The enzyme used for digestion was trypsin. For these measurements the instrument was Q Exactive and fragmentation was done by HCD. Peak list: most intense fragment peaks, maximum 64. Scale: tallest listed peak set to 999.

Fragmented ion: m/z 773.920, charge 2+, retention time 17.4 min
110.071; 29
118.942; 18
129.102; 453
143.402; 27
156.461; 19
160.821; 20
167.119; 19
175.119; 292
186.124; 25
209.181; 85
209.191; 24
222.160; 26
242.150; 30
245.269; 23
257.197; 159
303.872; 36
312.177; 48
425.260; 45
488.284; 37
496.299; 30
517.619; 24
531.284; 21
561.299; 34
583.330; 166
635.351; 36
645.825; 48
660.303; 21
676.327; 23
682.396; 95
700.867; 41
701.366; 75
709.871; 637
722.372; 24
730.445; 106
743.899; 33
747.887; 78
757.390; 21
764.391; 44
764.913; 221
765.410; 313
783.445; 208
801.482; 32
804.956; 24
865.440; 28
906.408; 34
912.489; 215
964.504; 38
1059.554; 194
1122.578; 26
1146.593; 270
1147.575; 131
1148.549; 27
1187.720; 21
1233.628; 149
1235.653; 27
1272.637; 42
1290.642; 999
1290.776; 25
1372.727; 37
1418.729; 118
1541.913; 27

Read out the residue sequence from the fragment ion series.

Neutral precursor mass: 1545.825 Da, from m/z 773.920 at charge 2+.

Start at 19.018 (water plus a proton) and follow the y series from the C-terminus:
y1 175.119: +156.101 = R
y2 312.177: +137.058 = H
y3 425.260: +113.083 = L/I
y4 496.299: +71.039 = A
y5 583.330: +87.031 = S
y6 682.396: +99.066 = V
y7 783.445: +101.049 = T
y8 912.489: +129.044 = possibly E
y9 1059.554: +147.065 = F
y10 1146.593: +87.039 = S
y11 1233.628: +87.035 = S
y12 1290.642: +57.014 = G
y13 1418.729: +128.087 = K
Subtracting the last y ion from MH+: 128.10 = K

Reading from the N-terminal end, the b series starts at a proton (1.007):
b2 257.197: +256.190 = possibly K + K
b ion 488.284: +231.087 = a gap consistent with A + C(+57.02)
b ion 635.351: +147.067 = F
b ion 764.391: +129.040 = possibly E
b ion 865.440: +101.049 = T
b ion 964.504: +99.064 = V
b ion 1122.578: +158.074 = a gap consistent with A + S, or G + T
b ion 1235.653: +113.075 = L/I
b ion 1372.727: +137.074 = H
Difference between MH+ less water and the last b ion: 156.10 = R

Putting the steps together: KKGSSF<gap 129.040>TVSALHR. This is not a full sequence. L = Leu or Ile.

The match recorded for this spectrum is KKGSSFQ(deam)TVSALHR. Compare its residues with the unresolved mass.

129.040 = Q(deam) (calculated 129.043)
Whole peptide: calculated 1545.826 Da, measured 1545.825.

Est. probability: 0.99
Fragment ions: 110.07 [H immonium]; 175.12 [y1]; 186.12 [internal KG]; 257.20 [b2]; 312.18 [y2]; 425.26 [y3]; 488.28 [b5]; 496.30 [y4]; 583.33 [y5]; 635.35 [b6]; 645.83 [y12²⁺]; 682.40 [y6]; 700.87 [y13-H2O²⁺]; 701.37 [y13-NH3²⁺]; 709.87 [y13²⁺]; 764.39 [b7]; 764.91 [parent-H2O²⁺]; 765.41 [parent-NH3²⁺]; 783.45 [y7]; 865.44 [b8]; 912.49 [y8]; 964.50 [b9]; 1059.55 [y9]; 1122.58 [b11]; 1146.59 [y10]; 1233.63 [y11]; 1235.65 [b12]; 1272.64 [y12-H2O]; 1290.64 [y12]; 1372.73 [b13]; 1418.73 [y13]